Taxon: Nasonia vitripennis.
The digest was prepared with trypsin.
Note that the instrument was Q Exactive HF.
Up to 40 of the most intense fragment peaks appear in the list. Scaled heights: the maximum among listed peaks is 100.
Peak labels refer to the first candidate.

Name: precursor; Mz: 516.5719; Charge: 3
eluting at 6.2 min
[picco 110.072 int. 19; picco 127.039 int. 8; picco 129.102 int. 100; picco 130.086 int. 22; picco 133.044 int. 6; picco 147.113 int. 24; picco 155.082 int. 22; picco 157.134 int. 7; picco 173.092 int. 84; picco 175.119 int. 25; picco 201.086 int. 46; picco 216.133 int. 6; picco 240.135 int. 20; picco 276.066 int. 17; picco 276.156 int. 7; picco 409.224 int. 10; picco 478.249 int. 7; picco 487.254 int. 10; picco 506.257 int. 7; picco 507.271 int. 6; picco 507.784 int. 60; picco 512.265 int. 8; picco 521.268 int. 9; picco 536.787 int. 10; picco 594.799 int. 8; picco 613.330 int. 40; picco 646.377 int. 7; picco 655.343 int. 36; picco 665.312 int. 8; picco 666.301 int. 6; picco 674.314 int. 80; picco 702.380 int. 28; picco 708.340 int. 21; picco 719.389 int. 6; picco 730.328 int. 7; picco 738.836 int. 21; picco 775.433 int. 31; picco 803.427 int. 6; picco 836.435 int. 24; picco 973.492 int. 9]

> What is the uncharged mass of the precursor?
1546.694 Da; that is (m/z − 1.00728) times 3.

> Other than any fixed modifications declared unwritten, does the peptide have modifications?
Yes. Modification entry: carbamidomethylation on C3.

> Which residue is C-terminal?
K (lysine).

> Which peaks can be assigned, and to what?
y1 +K 147.113
y2 +E 276.156
y4 +TT 478.249
y6 +TE 708.340
y7 +K 836.435
y8 +H 973.492
y8++ 487.254
y9++ +V 536.787
y11++ +C[Carbamidomethyl]D 674.314
y12++ +E 738.836
b2 +AE 201.086
y1-H2O 129.102
y1-NH3 130.086
y11-H2O++ 665.312
y12-NH3++ 730.328
a2 173.092
internal-C[Carbamidomethyl]D 276.066
imm H 110.072
imm C(cam) 133.044

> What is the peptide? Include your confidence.
AEC[Carbamidomethyl]DVHKTETTEK (0.99)

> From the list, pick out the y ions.
y1, y2, y4, y6, y7, y8, y9, y11 and y12.

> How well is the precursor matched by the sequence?
By calculation the m/z is 516.5717, which means an error of +0.3 ppm.

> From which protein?
Ig-like domain-containing protein (A0A7M7QQW0), residues 3875 to 3887; it is shared, with other genes numbering 7.

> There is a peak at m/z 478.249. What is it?
The peak at m/z 478.249 is assigned to y4, which represents the last 4 residues (TTEK), charge 1+.